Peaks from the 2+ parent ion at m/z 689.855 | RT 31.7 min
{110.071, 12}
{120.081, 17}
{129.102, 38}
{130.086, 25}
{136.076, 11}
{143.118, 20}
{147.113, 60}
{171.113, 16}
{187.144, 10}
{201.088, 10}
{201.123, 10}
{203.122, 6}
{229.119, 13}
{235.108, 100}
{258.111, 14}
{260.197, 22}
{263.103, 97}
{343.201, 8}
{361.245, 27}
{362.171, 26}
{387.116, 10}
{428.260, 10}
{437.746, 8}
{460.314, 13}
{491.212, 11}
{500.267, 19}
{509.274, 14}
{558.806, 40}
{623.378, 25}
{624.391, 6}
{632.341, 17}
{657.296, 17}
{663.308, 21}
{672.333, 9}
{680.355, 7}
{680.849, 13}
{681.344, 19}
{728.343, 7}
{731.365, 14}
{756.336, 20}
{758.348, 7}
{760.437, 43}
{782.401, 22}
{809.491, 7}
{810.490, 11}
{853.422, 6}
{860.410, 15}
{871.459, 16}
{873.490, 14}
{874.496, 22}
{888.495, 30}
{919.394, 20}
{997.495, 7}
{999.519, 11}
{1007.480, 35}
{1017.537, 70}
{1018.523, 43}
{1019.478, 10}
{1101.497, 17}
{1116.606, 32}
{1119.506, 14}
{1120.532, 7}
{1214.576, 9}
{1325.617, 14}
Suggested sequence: DFVEQHYVTLK
Conf.: secure
PTMs: none
Calculated monoisotopic mass: 1377.6929 Da
Explained intensity: 68%
Bond coverage: 10 of 10
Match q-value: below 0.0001
Neutral mass: 1377.695 Da
Residues whose order the peaks leave open: none
Marked peaks:
* 110.07 = imm(H)
* 120.08 = imm(F)
* 129.10 = y_1-H2O
* 130.09 = y_1-NH3
* 136.08 = imm(Y)
* 147.11 = y_1
* 201.12 = internal VT
* 229.12 = internal VE
* 235.11 = a_2
* 260.20 = y_2
* 263.10 = b_2
* 361.25 = y_3
* 362.17 = b_3
* 460.31 = y_4
* 491.21 = b_4
* 500.27 = y_8-H2O^2+
* 509.27 = y_8^2+
* 558.81 = y_9^2+
* 623.38 = y_5
* 632.34 = y_10^2+
* 680.85 = parent-H2O^2+
* 681.34 = parent-NH3^2+
* 756.34 = b_6
* 760.44 = y_6
* 888.50 = y_7
* 919.39 = b_7
* 999.52 = y_8-H2O
* 1017.54 = y_8
* 1101.50 = b_9-H2O
* 1116.61 = y_9
* 1119.51 = b_9
* 1214.58 = b_10-H2O
Probably mixed in: EAGIFESVRPSGE (2+), giving b_2 201.09, b_3 258.11, y_7 731.37, y_8 860.41, y_9 1007.48

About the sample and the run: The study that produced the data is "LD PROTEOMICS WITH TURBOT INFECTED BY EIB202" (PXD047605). The sample comes from Scophthalmus maximus. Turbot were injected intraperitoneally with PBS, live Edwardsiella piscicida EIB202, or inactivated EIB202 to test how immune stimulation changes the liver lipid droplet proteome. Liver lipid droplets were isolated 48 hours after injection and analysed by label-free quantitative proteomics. Conditions of this sample: material: liver lipid droplets; time: 48 hours post-injection; treatment: PBS injection (control). The proteins were cleaved with trypsin. The spectra come from Q Exactive HF, and fragmentation was by HCD.